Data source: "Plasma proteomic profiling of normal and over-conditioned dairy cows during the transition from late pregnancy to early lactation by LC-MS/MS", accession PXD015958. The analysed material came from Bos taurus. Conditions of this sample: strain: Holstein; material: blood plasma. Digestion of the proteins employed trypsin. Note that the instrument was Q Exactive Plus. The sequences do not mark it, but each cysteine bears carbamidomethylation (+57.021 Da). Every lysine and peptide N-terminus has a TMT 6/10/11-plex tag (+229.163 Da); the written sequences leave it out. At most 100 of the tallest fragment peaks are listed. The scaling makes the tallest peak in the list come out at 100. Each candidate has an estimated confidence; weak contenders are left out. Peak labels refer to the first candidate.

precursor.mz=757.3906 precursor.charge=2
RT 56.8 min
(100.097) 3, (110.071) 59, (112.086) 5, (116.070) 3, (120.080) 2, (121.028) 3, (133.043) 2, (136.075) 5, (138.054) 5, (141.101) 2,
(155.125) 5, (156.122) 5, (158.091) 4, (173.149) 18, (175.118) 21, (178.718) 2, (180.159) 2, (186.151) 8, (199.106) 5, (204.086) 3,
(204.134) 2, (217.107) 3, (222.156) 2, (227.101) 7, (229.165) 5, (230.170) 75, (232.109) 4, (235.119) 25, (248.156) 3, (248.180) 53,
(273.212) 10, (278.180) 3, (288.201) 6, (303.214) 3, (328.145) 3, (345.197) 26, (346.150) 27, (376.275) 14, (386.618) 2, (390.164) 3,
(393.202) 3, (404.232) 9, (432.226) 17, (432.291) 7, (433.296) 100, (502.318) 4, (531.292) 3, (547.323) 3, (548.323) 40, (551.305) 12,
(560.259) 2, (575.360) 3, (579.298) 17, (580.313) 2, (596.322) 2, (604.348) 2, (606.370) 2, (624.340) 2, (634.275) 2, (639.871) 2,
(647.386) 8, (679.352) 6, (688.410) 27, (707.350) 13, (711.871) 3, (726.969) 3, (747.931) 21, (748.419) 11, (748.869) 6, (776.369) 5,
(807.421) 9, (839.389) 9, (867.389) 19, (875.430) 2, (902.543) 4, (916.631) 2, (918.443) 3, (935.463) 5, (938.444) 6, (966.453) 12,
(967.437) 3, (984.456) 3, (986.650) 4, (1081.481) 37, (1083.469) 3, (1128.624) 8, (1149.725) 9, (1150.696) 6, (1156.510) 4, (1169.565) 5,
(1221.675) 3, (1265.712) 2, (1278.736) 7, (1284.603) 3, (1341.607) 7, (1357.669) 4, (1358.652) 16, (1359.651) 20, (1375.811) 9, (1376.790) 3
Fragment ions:
  376.275 y1
  433.296 y2
  548.323 y3
  647.386 y4
  807.421 y5
  345.197 b1
  432.226 b2
  579.298 b3
  707.350 b4
  867.389 b5
  966.453 b6
  1081.481 b7
  531.292 y3-17
  918.443 y6-17
  404.232 a2
  551.305 a3
  839.389 a5
  748.869 prec-17^2+
  120.080 imm(F)
  133.043 imm(C(cam))
  230.170 cleaved tag
Proposed sequence: DSFQCVN(deam)GK
Match confidence: 0.99
Elemental formula: C59[13C]8H106N14[15N]2O21S
Mass error: +1.2 ppm
Matched intensity: 43%
Cleavages seen: 8 of 8
Source protein: Complement factor I (CFI, A0A3Q1MIF4)
Protein positions: 260-268
Protein's organism: Bos taurus
Precursor neutral mass: 1512.767 Da